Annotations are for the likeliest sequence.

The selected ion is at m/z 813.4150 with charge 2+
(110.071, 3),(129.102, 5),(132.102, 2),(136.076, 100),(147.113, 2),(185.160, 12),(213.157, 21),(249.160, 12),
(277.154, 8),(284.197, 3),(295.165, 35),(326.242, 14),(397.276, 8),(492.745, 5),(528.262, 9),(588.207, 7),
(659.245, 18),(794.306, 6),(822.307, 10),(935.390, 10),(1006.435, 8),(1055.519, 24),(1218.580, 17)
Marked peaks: {"y1 +L": 132.102, "y2 +Y": 295.165, "b2 +LV": 213.157, "b3 +L": 326.242, "b4 +A": 397.276, "b10": 1055.519, "b11 +Y": 1218.580, "y2-H2O": 277.154, "int. VLA": 284.197, "int. PDNM(ox)N": 588.207, "int. PDNM(ox)NA": 659.245, "Y immonium": 136.076}
Ranked matches:
  LVLAPDNM(ox)NAYLYL (prob. 0.90)
  LVLAP(ox)DNMNAYLYL (prob. 0.10)
The doubt is over which residue is modified.
Modified residues: oxidation on M8 | Mass error: -1.0 ppm | Matched intensity: 76% | Backbone bonds with an ion: 7 of 13 | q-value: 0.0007 | Precursor neutral mass: 1624.815 Da | Specificity: one end was not made by the enzyme | Order not fixed by the main ion series: L1-V2, P5-A10

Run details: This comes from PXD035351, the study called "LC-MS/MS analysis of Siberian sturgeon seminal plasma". In terms of species, the sample is from Acipenser baerii. Proteomic characterisation of seminal plasma from mature male Siberian sturgeon after hormone-induced spermiation, combining gel-free LC-MS/MS with 2DE and blue native/SDS-PAGE. There are no experimental groups; six males were sampled and each sample was acquired over several MS1 scan ranges. Experimental condition: material: seminal plasma; treatment: LH-RH injection. The peptides come from proteins digested with trypsin. The mass spectrometer was Orbitrap Exploris 480.